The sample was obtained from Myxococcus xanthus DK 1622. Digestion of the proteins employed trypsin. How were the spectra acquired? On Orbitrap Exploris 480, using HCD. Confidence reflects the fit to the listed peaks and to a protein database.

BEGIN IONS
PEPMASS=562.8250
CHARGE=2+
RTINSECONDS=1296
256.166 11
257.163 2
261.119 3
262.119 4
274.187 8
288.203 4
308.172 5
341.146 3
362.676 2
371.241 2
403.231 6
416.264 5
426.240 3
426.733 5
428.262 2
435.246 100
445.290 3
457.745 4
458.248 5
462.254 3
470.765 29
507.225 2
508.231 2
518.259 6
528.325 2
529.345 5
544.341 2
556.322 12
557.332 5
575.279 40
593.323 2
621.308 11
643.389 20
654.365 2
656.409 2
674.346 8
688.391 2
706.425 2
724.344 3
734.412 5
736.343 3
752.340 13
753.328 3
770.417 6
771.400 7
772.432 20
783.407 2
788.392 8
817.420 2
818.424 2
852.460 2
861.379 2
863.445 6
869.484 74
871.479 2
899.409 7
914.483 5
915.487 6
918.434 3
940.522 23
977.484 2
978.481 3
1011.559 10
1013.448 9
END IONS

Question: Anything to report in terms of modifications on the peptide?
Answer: No, there is none to report.

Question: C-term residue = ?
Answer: Arginine, i.e. R.

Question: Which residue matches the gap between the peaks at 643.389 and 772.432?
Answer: They sit 129.043 apart, and that matches glutamate (E) (residue mass 129.043).

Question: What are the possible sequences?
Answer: LAAPENLQLR [confident, 99%]

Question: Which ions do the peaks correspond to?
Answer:
b(3): 256.166
y(2): 288.203
int(PEN): 341.146
y(3): 416.264
y(7)-H2O++: 426.240
y(7)-NH3++: 426.733
y(7)++: 435.246
y(8)-NH3++: 462.254
y(8)++: 470.765
y(4): 529.345
y(5): 643.389
y(6): 772.432
y(7)-NH3: 852.460
y(7): 869.484
y(8): 940.522
y(9): 1011.559